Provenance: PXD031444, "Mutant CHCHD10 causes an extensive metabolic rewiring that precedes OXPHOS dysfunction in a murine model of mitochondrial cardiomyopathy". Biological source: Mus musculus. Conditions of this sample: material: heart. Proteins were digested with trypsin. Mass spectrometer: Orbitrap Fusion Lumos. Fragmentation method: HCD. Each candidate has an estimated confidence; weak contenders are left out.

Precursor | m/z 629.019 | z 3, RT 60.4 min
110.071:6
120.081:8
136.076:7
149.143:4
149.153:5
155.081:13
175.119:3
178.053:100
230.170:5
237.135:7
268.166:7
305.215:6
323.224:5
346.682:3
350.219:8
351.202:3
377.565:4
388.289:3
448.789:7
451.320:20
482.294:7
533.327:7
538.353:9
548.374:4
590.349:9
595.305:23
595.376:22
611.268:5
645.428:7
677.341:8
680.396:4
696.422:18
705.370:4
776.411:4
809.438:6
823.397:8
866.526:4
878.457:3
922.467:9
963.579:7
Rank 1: VHLMNPMVPGLTGSK[TMTpro] - 99%
Chemical formula: C77[13C]7H142N20[15N]2O22S2
Calculated monoisotopic mass: 1884.0286 Da
Bond coverage: 11 of 14
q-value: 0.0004
Protein: Tyrosine--tRNA ligase, cytoplasmic (Yars1, Q91WQ3)
Protein positions: 208-222
Observed mass: 1884.035 Da
Stretches of unproven order: V1-H2, M4-N5, G10-L11
Explained peaks: 110.071 [imm. H]; 237.135 [b2]; 268.166 [internal PGL]; 305.215 [intact tag]; 346.682 [b6++]; 350.219 [b3]; 451.320 [y1]; 482.294 [y7++]; 538.353 [y2]; 595.305 [b5]; 595.376 [y3]; 696.422 [y4]; 823.397 [b7]; 866.526 [y6]; 922.467 [b8]; 963.579 [y7]